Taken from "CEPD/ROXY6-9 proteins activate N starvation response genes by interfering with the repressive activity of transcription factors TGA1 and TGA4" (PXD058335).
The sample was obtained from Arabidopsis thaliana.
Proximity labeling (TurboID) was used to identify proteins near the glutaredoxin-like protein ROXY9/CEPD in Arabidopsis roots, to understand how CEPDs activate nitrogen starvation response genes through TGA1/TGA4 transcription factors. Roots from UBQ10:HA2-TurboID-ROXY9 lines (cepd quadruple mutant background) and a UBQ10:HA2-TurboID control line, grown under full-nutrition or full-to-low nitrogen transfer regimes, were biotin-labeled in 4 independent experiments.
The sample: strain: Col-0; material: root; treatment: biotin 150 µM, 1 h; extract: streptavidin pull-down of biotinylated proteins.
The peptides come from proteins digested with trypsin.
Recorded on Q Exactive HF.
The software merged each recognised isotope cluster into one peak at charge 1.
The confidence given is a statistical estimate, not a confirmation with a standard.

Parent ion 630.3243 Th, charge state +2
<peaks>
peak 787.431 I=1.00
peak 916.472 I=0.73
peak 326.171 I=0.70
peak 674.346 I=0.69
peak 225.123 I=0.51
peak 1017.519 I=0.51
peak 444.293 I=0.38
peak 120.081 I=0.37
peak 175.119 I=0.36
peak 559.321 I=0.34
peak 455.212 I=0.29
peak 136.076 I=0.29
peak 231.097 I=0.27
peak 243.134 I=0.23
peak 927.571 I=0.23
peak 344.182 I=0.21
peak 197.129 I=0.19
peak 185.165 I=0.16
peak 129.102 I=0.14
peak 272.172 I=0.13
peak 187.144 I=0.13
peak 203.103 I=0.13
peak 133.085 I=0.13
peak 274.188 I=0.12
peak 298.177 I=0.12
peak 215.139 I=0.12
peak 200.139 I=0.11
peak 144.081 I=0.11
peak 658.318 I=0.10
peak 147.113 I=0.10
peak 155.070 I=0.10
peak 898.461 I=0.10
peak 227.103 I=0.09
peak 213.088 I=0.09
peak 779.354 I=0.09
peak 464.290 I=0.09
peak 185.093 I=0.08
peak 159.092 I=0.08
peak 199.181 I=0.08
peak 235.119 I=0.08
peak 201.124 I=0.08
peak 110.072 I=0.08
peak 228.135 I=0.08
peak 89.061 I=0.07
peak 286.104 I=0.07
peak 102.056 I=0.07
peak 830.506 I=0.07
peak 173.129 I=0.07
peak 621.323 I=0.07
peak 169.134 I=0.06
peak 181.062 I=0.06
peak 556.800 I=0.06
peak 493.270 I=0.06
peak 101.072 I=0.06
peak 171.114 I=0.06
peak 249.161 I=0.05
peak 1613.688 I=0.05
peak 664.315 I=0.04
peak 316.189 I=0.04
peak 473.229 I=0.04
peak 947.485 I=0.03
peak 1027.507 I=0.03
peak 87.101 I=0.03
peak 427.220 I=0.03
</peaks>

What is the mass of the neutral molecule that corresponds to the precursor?
Multiplying (m/z − 1.00728) by 2 gives a neutral mass of 1258.634 Da.

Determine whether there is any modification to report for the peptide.
Modified: yes (acetylation on the N-terminus).

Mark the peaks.
175.119 -> y1; 274.188 -> y2; 444.293 -> y4; 559.321 -> y5; 674.346 -> y6; 787.431 -> y7; 916.472 -> y8; 1017.519 -> y9; 243.134 -> b2; 344.182 -> b3; 473.229 -> b4; 898.461 -> y8-H2O; 556.800 -> y10-H2O^2+; 225.123 -> b2-H2O; 326.171 -> b3-H2O; 455.212 -> b4-H2O; 102.056 -> a1; 215.139 -> a2; 316.189 -> a3; 621.323 -> p-H2O^2+; 171.114 -> int(GL); 203.103 -> int(TE-CO); 213.088 -> int(TE-H2O); 231.097 -> int(TE)

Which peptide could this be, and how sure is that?
[Acetyl]-SLTELDDGLVR
How sure: high

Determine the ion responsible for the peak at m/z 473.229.
That's b4 at m/z 473.229, in other words the first 4 residues (SLTE), charge 1+.